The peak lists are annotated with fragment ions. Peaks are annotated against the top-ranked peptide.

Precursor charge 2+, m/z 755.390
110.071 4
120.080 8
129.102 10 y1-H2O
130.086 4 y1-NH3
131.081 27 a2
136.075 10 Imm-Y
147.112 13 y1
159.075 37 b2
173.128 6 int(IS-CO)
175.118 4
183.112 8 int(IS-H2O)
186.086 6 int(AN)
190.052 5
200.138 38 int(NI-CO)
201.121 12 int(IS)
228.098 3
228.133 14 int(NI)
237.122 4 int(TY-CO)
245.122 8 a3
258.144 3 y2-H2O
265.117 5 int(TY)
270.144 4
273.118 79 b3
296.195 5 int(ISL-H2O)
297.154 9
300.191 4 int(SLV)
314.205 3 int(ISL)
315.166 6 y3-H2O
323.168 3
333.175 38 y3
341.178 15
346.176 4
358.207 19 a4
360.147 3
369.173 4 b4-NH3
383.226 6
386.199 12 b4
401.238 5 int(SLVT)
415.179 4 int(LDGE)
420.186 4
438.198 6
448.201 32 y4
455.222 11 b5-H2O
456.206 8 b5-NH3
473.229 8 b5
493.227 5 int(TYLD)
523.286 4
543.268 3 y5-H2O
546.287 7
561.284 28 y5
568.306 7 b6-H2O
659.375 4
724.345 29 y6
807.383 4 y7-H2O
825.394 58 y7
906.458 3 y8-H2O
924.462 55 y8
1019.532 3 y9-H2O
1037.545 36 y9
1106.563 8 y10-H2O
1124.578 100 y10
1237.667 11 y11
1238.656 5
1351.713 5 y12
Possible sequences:
1) SANISLVTYLDGEK (0.99)
Modified residues: none | Elemental formula: C66H108N16O24 | Calculated mass: 1508.7722 Da | Matched intensity: 89% | Bond coverage: 11 of 13 | Neutral mass: 1508.765 Da | Residues the ladder does not order: S1-A2, G12-E13

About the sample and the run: The digestion used trypsin. Measured on Orbitrap Exploris 480 (HCD).